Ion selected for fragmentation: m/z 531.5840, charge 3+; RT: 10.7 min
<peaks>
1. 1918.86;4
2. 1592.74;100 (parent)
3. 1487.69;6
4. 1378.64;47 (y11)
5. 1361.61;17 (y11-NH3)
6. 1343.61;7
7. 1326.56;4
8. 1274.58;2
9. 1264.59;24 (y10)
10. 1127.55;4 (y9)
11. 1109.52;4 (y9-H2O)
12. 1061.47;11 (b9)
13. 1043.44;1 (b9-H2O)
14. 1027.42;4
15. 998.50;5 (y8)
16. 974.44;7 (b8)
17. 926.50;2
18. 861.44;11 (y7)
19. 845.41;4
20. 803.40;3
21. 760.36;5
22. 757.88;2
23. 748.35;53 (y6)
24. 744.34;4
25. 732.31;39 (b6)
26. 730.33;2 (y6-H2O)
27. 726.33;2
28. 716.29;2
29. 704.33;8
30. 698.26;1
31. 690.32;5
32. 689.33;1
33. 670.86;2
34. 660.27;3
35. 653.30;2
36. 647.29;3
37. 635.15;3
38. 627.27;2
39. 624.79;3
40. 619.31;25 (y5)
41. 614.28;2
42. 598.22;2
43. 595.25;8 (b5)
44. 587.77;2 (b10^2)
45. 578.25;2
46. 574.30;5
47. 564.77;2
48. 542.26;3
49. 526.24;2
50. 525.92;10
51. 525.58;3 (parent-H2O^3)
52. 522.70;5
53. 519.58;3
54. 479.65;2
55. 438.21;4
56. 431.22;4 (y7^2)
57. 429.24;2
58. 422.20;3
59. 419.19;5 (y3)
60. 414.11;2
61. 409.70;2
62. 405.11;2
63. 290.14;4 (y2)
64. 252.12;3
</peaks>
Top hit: DVNHEHLQ[+0.9840]SIEDR
Match probability: 99%
Lower-ranked matches: -
Modified residues: deamidation on Q8
Monoisotopic mass: 1591.7227 Da
Mass error: +4.7 ppm
Backbone bonds with an ion: 10 of 12
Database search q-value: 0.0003
Neutral mass: 1591.730 Da

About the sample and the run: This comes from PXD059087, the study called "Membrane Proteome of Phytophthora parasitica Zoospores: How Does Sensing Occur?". The material is from Phytophthora nicotianae. Cleavage enzyme: trypsin. The spectra were recorded on timsTOF Pro.